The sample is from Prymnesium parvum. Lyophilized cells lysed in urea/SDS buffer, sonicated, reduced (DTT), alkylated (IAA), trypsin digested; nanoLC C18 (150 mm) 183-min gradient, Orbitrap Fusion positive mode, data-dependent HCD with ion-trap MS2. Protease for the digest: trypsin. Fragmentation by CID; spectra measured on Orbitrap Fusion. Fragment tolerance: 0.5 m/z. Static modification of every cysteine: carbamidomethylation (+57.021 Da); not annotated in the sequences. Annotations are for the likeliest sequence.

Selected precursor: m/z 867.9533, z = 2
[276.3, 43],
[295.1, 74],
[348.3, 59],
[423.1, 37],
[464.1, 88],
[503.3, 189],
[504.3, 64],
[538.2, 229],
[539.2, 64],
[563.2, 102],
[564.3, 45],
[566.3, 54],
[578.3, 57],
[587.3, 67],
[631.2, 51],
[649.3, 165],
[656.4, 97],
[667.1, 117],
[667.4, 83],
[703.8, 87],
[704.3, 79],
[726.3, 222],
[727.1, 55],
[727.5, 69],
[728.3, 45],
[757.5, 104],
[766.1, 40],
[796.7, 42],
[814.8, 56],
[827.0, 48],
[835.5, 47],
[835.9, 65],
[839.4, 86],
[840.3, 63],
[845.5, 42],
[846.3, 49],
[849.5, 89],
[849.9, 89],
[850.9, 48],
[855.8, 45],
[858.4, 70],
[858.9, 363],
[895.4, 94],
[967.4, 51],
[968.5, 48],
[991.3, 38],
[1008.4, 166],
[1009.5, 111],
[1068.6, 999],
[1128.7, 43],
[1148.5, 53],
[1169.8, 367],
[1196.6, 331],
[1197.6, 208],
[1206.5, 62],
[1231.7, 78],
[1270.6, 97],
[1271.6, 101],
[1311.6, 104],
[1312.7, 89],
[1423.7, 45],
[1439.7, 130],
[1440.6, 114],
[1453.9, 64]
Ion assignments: y2 276.3 | b3 348.3 | a5 538.2 | b5 566.3 | b6-H2O 649.3 | y6 656.4 | b6 667.4 | y7 757.5 | a8 835.5 | b8-H2O 845.5 | precursor-H2O++ 858.9 | y10 1068.6 | a11 1148.5 | y11 1169.8
Candidate: LYASMTPVDTPVAITR
Chance of being right: 0.90
Competing matches: n/a
PTMs: none; Chemical formula: C77H127N19O24S; Calculated monoisotopic mass: 1733.9022 Da; Bond coverage: 6 of 15; Species: Prymnesium parvum; Neutral mass: 1733.892 Da; Stretches of unproven order: L1-A3, S4-M5, P7-D9, P11-I14, T15-R16